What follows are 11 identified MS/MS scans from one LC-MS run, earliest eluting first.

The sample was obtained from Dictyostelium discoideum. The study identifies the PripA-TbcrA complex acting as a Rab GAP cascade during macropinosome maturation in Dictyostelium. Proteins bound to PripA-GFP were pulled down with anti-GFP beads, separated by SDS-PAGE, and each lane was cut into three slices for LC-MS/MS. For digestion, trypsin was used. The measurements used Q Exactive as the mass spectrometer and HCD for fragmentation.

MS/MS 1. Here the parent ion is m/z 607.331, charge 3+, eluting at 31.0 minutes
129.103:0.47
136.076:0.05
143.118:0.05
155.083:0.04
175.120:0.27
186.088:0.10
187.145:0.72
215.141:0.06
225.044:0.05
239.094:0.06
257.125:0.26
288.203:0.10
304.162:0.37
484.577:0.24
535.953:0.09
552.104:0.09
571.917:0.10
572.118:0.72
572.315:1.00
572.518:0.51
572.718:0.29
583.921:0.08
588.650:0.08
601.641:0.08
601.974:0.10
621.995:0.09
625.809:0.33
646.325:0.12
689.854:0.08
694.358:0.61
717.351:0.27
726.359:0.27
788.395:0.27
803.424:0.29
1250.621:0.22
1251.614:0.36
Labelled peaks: y1 +R = 175.120, y2 +I = 288.203, y5 +NDE = 646.325, y6 +A = 717.351, y7 +A = 788.395, y11 = 1250.621, y11++ = 625.809, y12++ +K = 689.854, y15++ +GGL = 803.424, y15+++ = 535.953, b2 +TL = 215.141, a2 = 187.145, p-NH3+++ = 601.641, int(AAN) = 257.125, p-NH3+++ isotope = 601.974
Leading candidate: TLGGLKPEVHAANDEIR
How sure: 0.99
Alternatives: -
Monoisotopic mass: 1818.9588 Da | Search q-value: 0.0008 | Source protein: Cystatin-A1 (cpiA, Q65YR8)

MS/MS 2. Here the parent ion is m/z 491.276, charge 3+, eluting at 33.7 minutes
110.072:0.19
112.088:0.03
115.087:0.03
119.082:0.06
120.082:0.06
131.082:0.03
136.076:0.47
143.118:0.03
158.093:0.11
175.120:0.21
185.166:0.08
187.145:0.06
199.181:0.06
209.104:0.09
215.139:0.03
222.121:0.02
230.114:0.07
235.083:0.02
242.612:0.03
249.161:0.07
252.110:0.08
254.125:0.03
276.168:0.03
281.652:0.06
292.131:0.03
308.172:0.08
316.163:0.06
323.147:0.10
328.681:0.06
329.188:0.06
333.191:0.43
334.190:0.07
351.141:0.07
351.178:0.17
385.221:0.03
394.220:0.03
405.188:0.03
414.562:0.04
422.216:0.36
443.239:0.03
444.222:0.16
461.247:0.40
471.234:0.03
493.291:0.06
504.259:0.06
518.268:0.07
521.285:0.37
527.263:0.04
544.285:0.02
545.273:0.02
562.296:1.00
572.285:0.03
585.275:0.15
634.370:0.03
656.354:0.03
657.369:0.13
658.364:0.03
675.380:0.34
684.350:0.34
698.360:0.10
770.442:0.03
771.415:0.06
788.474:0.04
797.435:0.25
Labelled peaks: y1 +R = 175.120, y2 +T = 276.168, y3 +G = 333.191, y4 +Q = 461.247, y5 +T = 562.296, y5++ = 281.652, y6 +L = 675.380, b3 +VNH = 351.178, b4 +A = 422.216, b5 +V = 521.285, b6 +Y = 684.350, b7 +L = 797.435, y1-NH3 = 158.093, y3-NH3 = 316.163, y4-H2O = 443.239, y4-NH3 = 444.222, y4-H2O++ = 222.121, y5-H2O = 544.285, y5-NH3 = 545.273, y6-H2O = 657.369, y6-H2O++ = 329.188, b4-NH3 = 405.188, b5-NH3 = 504.259, a4 = 394.220, a5 = 493.291, a6 = 656.354, int(LT-CO) = 187.145, int(HA) = 209.104, int(LT) = 215.139, int(TQ) = 230.114, int(NH) = 252.110, int(HAV) = 308.172, int(NHA) = 323.147, int(HAVY) = 471.234, immonium H = 110.072, immonium R-NH3 = 112.088, immonium Y = 136.076
Leading candidate: VNHAVYLLTQGTR
How sure: 0.99
Alternatives: -
Monoisotopic mass: 1470.7943 Da | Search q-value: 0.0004 | Source protein: Small ribosomal subunit protein uS7 (rps5, Q54MA6)

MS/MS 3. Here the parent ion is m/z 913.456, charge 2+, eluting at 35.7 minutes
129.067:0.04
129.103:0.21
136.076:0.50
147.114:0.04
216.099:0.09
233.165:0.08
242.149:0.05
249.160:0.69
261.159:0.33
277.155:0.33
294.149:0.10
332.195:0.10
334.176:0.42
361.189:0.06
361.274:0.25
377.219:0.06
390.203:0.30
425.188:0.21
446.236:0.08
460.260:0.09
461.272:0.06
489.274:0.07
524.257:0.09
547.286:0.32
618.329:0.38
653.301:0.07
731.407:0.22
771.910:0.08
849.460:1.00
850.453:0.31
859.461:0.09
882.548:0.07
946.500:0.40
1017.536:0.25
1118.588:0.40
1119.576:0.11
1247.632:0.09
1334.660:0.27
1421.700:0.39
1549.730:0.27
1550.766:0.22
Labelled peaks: y1 +K = 147.114, y2 +N = 261.159, y3 +A = 332.195, y4 +N = 446.236, y5 +T = 547.286, y6 +A = 618.329, y7 +L = 731.407, y8 +Q = 859.461, y9 +S = 946.500, y10 +A = 1017.536, y11 +T = 1118.588, y12 +E = 1247.632, y13 +S = 1334.660, y14 +S = 1421.700, y16 +GA = 1549.730, b2 +YL = 277.155, b3 +G = 334.176, y1-H2O = 129.103, a2 = 249.160, int(GA) = 129.067, int(SQ) = 216.099, int(QL) = 242.149, immonium Y = 136.076
Leading candidate: YLGASSETASQLATNANK
How sure: 0.99
Alternatives: -
Monoisotopic mass: 1824.8854 Da | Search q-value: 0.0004 | Source protein: V-type proton ATPase subunit G (atp6v1g, Q54Z13)

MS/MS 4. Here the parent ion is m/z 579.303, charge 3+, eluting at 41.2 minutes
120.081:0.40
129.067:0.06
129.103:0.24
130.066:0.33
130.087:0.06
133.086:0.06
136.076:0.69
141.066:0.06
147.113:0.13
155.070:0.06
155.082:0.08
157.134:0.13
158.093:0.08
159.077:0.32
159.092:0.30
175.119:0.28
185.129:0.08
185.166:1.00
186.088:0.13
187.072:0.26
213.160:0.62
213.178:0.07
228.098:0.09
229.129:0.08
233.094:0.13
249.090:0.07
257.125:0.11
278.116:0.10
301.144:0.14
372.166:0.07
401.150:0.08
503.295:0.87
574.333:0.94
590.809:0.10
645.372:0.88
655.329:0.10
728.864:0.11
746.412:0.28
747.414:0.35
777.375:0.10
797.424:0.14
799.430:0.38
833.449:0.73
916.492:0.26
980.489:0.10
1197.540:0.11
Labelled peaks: y1 +R = 175.119, y5 = 503.295, y6 +A = 574.333, y7 +A = 645.372, y8 +T = 746.412, y9 +S = 833.449, y10 +M(ox) = 980.489, b2 +VL = 213.160, y1-NH3 = 158.093, y10-CH4SO = 916.492, a2 = 185.166, int(AG) = 129.067, int(LA-CO) = 157.134, int(LA) = 185.129, int(AGG) = 186.088, int(TM(ox)) = 249.090, int(AGGA) = 257.125, int(GGAW) = 372.166, immonium W = 159.092
Leading candidate: VLAGGAWTM(ox)STAAGATVR
How sure: 0.90
Alternatives: -
Monoisotopic mass: 1734.8723 Da | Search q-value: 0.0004 | Source protein: Large ribosomal subunit protein eL43 (rpl37A, Q54UG4)

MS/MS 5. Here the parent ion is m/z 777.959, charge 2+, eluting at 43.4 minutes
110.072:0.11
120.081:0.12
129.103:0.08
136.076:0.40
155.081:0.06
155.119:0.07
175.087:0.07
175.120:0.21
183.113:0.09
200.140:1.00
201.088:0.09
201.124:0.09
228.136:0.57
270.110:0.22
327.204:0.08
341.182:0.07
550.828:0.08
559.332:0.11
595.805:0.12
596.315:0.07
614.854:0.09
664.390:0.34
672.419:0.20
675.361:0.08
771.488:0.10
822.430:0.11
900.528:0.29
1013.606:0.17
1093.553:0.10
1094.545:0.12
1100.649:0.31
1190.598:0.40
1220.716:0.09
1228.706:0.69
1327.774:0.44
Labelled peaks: y1 +R = 175.120, y4 +QQK = 559.332, y5 +I = 672.419, y6 +V = 771.488, y7 +E = 900.528, y8 +L = 1013.606, y9 +S = 1100.649, y9++ = 550.828, y11 +GA = 1228.706, y11++ = 614.854, y12 +V = 1327.774, y12++ = 664.390, b2 +NI = 228.136, b3 +V = 327.204, a2 = 200.140, int(SL-H2O) = 183.113, int(SL) = 201.124
Leading candidate: NIVGASLEVIQQKR
How sure: 0.99
Alternatives: -
Monoisotopic mass: 1553.8889 Da | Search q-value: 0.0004 | Source protein: Large ribosomal subunit protein eL24 (rpl24, Q54VN6)

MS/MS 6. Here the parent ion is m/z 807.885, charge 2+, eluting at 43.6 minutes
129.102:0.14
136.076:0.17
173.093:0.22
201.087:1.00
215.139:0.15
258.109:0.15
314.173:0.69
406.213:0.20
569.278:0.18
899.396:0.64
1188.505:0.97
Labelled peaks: y3 +C(cam)VK = 406.213, y4 +Y = 569.278, y7 +SNE = 899.396, y10 +GTM = 1188.505, b2 +EA = 201.087, b3 +I = 314.173, y1-H2O = 129.102, a2 = 173.093, immonium Y = 136.076
Leading candidate: EAIIGTMSNEYC(cam)VK
How sure: 0.90
Alternatives: -
Monoisotopic mass: 1613.7429 Da | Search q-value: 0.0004 | Source protein: PH domain-containing protein DDB_G0275795 (DDB_G0275795, Q1ZXL0)

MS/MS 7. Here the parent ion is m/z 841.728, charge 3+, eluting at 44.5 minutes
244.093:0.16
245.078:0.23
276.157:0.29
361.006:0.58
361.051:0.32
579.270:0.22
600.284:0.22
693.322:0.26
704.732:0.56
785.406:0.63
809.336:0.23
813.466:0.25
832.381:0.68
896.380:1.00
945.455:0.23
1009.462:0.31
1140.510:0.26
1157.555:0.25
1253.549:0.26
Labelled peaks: y2 +KE = 276.157, y7 = 809.336, y8 +S = 896.380, y9 +I = 1009.462, y11 +DE = 1253.549, b7 = 785.406, b10 +DQE = 1157.555, b10++ = 579.270, b12++ +LD = 693.322, y8-CH4SO = 832.381, b10-NH3 = 1140.510, int(DQ) = 244.093, int(DE) = 245.078
Leading candidate: TPSKEELDQELDEISNSNAM(ox)KE
How sure: 0.90
Alternatives: -
Monoisotopic mass: 2522.1330 Da | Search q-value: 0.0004 | Source protein: Chromatin target of PRMT1 protein C-terminal domain-containing protein (DDB_G0281811, Q54TJ7)

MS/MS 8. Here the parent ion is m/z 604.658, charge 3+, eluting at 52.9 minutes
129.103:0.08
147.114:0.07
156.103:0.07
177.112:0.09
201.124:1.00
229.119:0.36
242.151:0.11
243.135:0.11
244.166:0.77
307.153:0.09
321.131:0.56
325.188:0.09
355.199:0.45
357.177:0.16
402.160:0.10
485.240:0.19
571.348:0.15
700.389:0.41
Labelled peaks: y1 +K = 147.114, y2 +P = 244.166, y5 +VVE = 571.348, y6 +E = 700.389, b2 +DI = 229.119, b3 +Q = 357.177, b5 +AG = 485.240, y1-H2O = 129.103, y3-H2O = 355.199, a2 = 201.124, int(IQ) = 242.151, int(EI) = 243.135
Leading candidate: DIQAGIQSGEIEVVEPK
How sure: 0.90
Alternatives: -
Monoisotopic mass: 1810.9313 Da | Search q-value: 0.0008 | Source protein: Large ribosomal subunit protein uL11 (rpl12, Q54J50)

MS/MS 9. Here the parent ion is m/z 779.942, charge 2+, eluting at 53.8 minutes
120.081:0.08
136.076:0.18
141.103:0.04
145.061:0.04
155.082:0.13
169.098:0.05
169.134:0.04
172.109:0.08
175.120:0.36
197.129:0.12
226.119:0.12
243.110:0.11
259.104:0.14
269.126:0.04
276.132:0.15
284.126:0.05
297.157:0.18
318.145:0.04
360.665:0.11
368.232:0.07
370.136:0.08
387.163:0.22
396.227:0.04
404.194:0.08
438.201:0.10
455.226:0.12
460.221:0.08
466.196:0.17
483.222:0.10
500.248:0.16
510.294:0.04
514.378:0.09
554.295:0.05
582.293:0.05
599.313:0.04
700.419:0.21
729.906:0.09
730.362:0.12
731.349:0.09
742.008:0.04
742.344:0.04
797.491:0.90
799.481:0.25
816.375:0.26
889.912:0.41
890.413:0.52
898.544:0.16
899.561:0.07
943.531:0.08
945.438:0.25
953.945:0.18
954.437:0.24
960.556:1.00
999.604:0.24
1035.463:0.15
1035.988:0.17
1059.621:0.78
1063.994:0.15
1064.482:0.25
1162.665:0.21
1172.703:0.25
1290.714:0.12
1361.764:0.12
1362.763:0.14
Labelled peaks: y1 +R = 175.120, y4 +III = 514.378, y7 +PGE = 797.491, y8 +Y = 960.556, y9 +V = 1059.621, y10 +L = 1172.703, b2 +SG = 145.061, b3 +N = 259.104, b4 +Q = 387.163, b5 +L = 500.248, b6 +V = 599.313, y8-NH3 = 943.531, b4-NH3 = 370.136, b5-NH3 = 483.222, b6-NH3 = 582.293, int(PG) = 155.082, int(NQ) = 243.110, int(PGE) = 284.126, int(YPG) = 318.145, int(PGEII) = 510.294, immonium Y = 136.076
Leading candidate: SGNQLVYPGEIIIR
How sure: 0.99
Alternatives: -
Monoisotopic mass: 1557.8515 Da | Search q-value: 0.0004 | Source protein: Large ribosomal subunit protein bL27m (mrpl27, Q54XK0)

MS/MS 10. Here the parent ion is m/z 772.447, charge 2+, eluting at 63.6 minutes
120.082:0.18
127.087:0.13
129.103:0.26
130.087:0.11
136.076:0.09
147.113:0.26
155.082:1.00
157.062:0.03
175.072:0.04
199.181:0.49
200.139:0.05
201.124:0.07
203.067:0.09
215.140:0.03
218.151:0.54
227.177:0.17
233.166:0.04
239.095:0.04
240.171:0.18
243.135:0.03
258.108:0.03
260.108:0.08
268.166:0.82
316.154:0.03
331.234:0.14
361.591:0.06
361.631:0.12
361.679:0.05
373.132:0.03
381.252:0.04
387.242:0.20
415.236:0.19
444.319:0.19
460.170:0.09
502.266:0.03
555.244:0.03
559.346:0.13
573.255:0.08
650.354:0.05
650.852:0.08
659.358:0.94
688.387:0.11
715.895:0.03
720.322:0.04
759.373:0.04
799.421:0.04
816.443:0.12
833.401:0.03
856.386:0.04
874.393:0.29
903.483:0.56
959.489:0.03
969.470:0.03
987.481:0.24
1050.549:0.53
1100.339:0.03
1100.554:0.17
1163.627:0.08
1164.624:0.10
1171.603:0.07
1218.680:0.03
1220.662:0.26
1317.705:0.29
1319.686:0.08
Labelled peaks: y1 +K = 147.113, y2 +A = 218.151, y3 +I = 331.234, y4 +L = 444.319, y5 +D = 559.346, y6 +E = 688.387, y7 +Q = 816.443, y8 +S = 903.483, y9 +F = 1050.549, y10 +L = 1163.627, y11 +G = 1220.662, y12 +P = 1317.705, y12++ = 659.358, y13++ +L = 715.895, b2 +LL = 227.177, b4 +PG = 381.252, b10 = 1100.554, y1-H2O = 129.103, y1-NH3 = 130.087, y2-H2O = 200.139, y2-NH3 = 201.124, y7-NH3 = 799.421, y12-H2O++ = 650.354, y12-NH3++ = 650.852, a2 = 199.181, int(PG-CO) = 127.087, int(PG) = 155.082, int(QE) = 258.108, int(LPG) = 268.166, int(PGLF) = 415.236, int(SQED) = 460.170, int(PGLFS) = 502.266, immonium F = 120.082, y10 isotope = 1164.624
Leading candidate: LLPGLFSQEDLIAK
How sure: 0.99
Alternatives: -
Monoisotopic mass: 1542.8657 Da | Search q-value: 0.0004 | Source protein: Probable cytidine deaminase (cda, Q54I82)

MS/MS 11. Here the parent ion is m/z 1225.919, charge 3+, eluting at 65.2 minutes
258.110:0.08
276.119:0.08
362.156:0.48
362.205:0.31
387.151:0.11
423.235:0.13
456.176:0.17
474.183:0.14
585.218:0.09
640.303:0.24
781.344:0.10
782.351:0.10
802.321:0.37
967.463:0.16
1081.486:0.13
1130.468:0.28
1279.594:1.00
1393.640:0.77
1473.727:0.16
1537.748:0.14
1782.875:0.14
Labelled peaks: y3 +TFR = 423.235, y6 +END = 781.344, y8 +SV = 967.463, y9 +N = 1081.486, y11 +PT = 1279.594, y11++ = 640.303, y12 +N = 1393.640, y15 +YLI = 1782.875, b3 +(ac)-SEQ = 387.151, b4 +S = 474.183, b7 +EQA = 802.321, b10 +EQA = 1130.468, b4-H2O = 456.176, b5-H2O = 585.218, int(EQ) = 258.110, y6 isotope = 782.351
Leading candidate: (ac)-SEQSEQAEQAESPIHTVYLINPTNSVENDTFR
How sure: 0.90
Alternatives: -
Monoisotopic mass: 3674.6972 Da | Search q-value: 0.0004 | Source protein: Uncharacterized protein (DDB_G0277489, Q76NU7)